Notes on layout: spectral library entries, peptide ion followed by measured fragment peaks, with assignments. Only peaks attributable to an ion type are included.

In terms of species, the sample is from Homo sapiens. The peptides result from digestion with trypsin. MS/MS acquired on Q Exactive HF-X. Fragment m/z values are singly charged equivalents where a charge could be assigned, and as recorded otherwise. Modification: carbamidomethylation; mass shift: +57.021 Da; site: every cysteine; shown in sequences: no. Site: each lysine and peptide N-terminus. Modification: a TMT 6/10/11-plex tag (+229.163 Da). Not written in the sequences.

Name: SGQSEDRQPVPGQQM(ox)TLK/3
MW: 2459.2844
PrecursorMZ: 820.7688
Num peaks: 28
230.170 22 tag ion
317.203 3 b1+
376.276 11 y1+
489.361 15 y2+
502.282 4 b3+
590.408 7 y3+
673.445 5 y4-CH4SO+
718.359 5 b5+
833.385 12 b6+
989.486 14 b7+
1083.638 27 y8-CH4SO+
1089.549 4 a8+
1100.517 7 b8-NH3+
1117.546 6 b8+
1147.634 12 y8+
1214.596 6 b9+
1285.671 23 a10+
1313.665 30 b10+
1563.919 21 y12-CH4SO+
1567.806 5 a13+
1595.799 7 b13+
1627.913 4 y12+
1678.949 6 y13-CH4SO+
1695.862 18 a14+
1723.858 8 b14+
1907.940 4 b16-CH4SO+
2021.029 4 b17-CH4SO+
2460.293 100 p+
Confidence: 99%